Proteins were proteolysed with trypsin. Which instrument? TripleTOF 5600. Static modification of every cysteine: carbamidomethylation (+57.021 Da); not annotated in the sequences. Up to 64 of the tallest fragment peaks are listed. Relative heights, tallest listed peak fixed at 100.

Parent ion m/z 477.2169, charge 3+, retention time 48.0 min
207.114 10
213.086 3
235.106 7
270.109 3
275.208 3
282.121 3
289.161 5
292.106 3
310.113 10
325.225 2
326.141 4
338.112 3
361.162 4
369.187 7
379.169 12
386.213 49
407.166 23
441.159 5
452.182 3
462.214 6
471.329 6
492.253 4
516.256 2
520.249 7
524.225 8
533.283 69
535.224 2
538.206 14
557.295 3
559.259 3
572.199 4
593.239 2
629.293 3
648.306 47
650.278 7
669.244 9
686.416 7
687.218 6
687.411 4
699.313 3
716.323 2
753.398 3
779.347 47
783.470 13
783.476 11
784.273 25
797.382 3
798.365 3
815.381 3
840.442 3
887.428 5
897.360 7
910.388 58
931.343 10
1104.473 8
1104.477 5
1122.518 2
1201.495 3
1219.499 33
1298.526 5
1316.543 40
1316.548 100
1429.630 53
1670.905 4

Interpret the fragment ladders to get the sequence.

Precursor m/z = 477.2169, charge = 3+, neutral mass = 1428.629 Da.

Reading the y ions from the C-terminus, with water plus a proton (19.018) as the start:
y2 289.161: +270.143 = a gap that fits N + R (order open)
y3 386.213: +97.052 = P
y4 533.283: +147.070 = F
y5 648.306: +115.023 = D
y6 779.347: +131.041 = M
y7 910.388: +131.041 = M
y9 1104.473: +194.085 = a gap that fits G + H (order open)
y10 1219.499: +115.026 = D
y11 1316.548: +97.049 = P
Remainder from the last y ion to MH+: 113.09 = L/I

b series (read from the N-terminus; start 1.007, a proton):
b 520.249: +519.242 = a stretch of undetermined residues
b 897.360: +377.111 = a stretch of undetermined residues

The steps fix LPD[194.085 Da]MMDFP[270.143 Da], where a mass stands for residues that they leave open. Mass does not tell L from I, so L stands for either.

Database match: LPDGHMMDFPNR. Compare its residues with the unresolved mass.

194.085 = GH (calculated 194.080)
270.143 = NR (calculated 270.144)
Whole peptide: calculated 1428.628 Da, measured 1428.629.

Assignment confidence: 0.99
Ion assignments: 213.086 (int PD), 270.109 (int PDG), 289.161 (y2), 310.113 (int DGH), 369.187 (y3-NH3), 386.213 (y3), 407.166 (int PDGH), 492.253 (a5), 516.256 (y4-NH3), 520.249 (b5), 524.225 (y8++), 533.283 (y4), 538.206 (int PDGHM), 648.306 (y5), 669.244 (int PDGHMM), 779.347 (y6), 897.360 (b8), 910.388 (y7), 1104.473 (y9), 1201.495 (y10-H2O), 1219.499 (y10), 1298.526 (y11-H2O), 1316.548 (y11), 1429.630 (parent)